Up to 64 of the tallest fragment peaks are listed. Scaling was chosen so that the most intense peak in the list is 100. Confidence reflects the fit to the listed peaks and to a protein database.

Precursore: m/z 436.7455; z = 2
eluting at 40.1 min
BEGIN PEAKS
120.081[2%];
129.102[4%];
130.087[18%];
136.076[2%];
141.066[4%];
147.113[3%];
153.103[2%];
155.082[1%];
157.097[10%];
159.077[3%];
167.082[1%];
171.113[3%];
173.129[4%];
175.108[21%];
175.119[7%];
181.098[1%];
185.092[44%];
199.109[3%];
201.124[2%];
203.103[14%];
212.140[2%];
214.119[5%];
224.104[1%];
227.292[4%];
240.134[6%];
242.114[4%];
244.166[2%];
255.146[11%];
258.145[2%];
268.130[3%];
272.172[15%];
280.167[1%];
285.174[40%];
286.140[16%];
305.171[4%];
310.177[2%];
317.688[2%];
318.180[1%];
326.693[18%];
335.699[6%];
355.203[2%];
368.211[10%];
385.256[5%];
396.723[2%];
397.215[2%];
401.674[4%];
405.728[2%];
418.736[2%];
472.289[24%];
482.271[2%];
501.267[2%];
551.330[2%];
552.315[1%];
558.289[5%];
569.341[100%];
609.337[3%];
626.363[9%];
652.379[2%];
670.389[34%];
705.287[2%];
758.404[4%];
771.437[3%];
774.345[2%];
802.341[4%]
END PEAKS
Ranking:
1. TTTPSIPR 99%
Modifications: none
Chemical formula: C37H65N11O13
Calculated mass: 871.4763 Da
Share of listed intensity explained: 72%
Measured neutral mass: 871.476 Da
Residues the ladder does not order: none
Peak assignments:
BEGIN PEAKS
120.081[2%] = ?;
129.102[4%] = ?;
130.087[18%] = ?;
136.076[2%] = ?;
141.066[4%] = ?;
147.113[3%] = ?;
153.103[2%] = ?;
155.082[1%] = ?;
157.097[10%] = ?;
159.077[3%] = ?;
167.082[1%] = ?;
171.113[3%] = internal-TP-CO;
173.129[4%] = internal-SI-CO;
175.108[21%] = a2;
175.119[7%] = y1;
181.098[1%] = internal-TP-H2O;
185.092[44%] = b2-H2O;
199.109[3%] = internal-TP;
201.124[2%] = internal-SI;
203.103[14%] = b2;
212.140[2%] = ?;
214.119[5%] = ?;
224.104[1%] = ?;
227.292[4%] = ?;
240.134[6%] = ?;
242.114[4%] = ?;
244.166[2%] = ?;
255.146[11%] = y2-NH3;
258.145[2%] = ?;
268.130[3%] = ?;
272.172[15%] = y2;
280.167[1%] = ?;
285.174[40%] = y5(2+);
286.140[16%] = b3-H2O;
305.171[4%] = ?;
310.177[2%] = ?;
317.688[2%] = ?;
318.180[1%] = ?;
326.693[18%] = y6-H2O(2+);
335.699[6%] = y6(2+);
355.203[2%] = ?;
368.211[10%] = ?;
385.256[5%] = y3;
396.723[2%] = ?;
397.215[2%] = ?;
401.674[4%] = ?;
405.728[2%] = ?;
418.736[2%] = ?;
472.289[24%] = y4;
482.271[2%] = ?;
501.267[2%] = ?;
551.330[2%] = y5-H2O;
552.315[1%] = y5-NH3;
558.289[5%] = ?;
569.341[100%] = y5;
609.337[3%] = ?;
626.363[9%] = ?;
652.379[2%] = y6-H2O;
670.389[34%] = y6;
705.287[2%] = ?;
758.404[4%] = ?;
771.437[3%] = y7;
774.345[2%] = ?;
802.341[4%] = ?
END PEAKS

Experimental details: Sample: Arabidopsis thaliana. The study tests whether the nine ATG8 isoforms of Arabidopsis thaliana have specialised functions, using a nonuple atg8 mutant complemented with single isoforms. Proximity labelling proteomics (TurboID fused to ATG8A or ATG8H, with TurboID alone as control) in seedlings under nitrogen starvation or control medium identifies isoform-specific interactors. Recorded for this sample: strain: Col-0; material: seedlings, 7-day-old; extract: streptavidin pull-down of biotinylated proteins, on-bead trypsin digest. The enzyme used for digestion was trypsin. MS2 spectra: HCD, acquired on Orbitrap Exploris 480.